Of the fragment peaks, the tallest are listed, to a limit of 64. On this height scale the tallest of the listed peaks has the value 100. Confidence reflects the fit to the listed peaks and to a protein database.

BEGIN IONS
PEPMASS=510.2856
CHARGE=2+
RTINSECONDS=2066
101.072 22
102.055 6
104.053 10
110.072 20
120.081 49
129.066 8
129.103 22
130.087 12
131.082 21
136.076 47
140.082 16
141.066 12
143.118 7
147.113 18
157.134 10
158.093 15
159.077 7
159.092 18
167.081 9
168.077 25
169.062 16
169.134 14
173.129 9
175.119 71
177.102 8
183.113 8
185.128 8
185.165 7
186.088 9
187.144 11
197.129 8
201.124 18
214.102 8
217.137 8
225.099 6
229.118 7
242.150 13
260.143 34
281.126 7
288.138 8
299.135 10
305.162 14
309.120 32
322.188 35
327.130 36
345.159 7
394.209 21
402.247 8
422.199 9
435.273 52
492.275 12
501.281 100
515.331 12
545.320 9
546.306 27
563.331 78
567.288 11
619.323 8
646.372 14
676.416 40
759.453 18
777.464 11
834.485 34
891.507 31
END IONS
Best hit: QGGTLQLFR
Certainty: almost certain
Mods: none
Chemical formula: C45H74N14O13
Neutral mass: 1018.557 Da
Order not shown by the fragments: none
Assignments: 501.28 = precursor-H2O 2+; 563.33 = y4; 175.12 = y1; 435.27 = y3; 120.08 = immonium F; 676.42 = y5; 327.13 = b4-NH3; 322.19 = y2; 834.49 = y7; 891.51 = y8; 546.31 = y4-NH3; 168.08 = b2-H2O; 101.07 = a1; 131.08 = int(GT-CO); 759.45 = y6-H2O; 169.06 = b2-NH3; 158.09 = a2; 305.16 = y2-NH3; 242.15 = int(LQ); 141.07 = int(GT-H2O); 567.29 = b6-H2O; 777.46 = y6; 545.32 = y4-H2O; 186.09 = b2; 159.08 = int(GT); 225.10 = b3-H2O

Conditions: Digestion enzyme: trypsin. Instrument | Q Exactive.